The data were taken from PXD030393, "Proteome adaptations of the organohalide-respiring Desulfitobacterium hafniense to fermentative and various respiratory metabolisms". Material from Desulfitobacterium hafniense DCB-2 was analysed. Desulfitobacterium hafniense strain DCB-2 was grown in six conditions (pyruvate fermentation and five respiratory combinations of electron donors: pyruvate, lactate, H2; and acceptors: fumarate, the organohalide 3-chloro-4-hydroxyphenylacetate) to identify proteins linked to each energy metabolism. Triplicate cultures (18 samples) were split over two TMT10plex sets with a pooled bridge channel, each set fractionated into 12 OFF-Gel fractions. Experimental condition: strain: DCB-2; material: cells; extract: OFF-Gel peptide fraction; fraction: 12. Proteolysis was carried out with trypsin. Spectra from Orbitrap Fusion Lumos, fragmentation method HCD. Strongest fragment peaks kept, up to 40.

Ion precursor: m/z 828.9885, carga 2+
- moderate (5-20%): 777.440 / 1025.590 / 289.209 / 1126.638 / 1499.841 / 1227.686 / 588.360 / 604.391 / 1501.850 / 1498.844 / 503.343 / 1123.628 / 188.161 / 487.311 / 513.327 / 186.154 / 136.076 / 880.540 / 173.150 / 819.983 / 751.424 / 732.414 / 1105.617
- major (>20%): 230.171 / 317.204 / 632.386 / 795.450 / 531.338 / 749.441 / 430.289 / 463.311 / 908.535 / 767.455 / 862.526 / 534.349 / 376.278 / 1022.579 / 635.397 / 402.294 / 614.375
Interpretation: [+229.1629]-SLTTYLNTASK[+229.1629] (99%)
Calculated monoisotopic mass: 1655.9500 Da
Intensity explained: 90%
Bond coverage: 10 of 10
Source protein: Hydantoinase/oxoprolinase (Dhaf_2734, B8FWE8)
Position in protein: 180-190
Species: Desulfitobacterium hafniense
Residues the ladder does not order: none
Assigned peaks: immonium Y (136.08) | tag ion (230.17) | a1+ (289.21) | b1+ (317.20) | y1+ (376.28) | a2+ (402.29) | b2+ (430.29) | y2+ (463.31) | a3+ (503.34) | b3-H2O+ (513.33) | b3+ (531.34) | y3+ (534.35) | a4+ (604.39) | b4-H2O+ (614.38) | b4+ (632.39) | y4+ (635.40) | y5-NH3+ (732.41) | y5+ (749.44) | a5+ (767.46) | b5-H2O+ (777.44) | b5+ (795.45) | prec-H2O++ (819.98) | y6+ (862.53) | a6+ (880.54) | b6+ (908.54) | b7+ (1022.58) | y7+ (1025.59) | b8-H2O+ (1105.62) | b8+ (1123.63) | y8+ (1126.64) | y9+ (1227.69)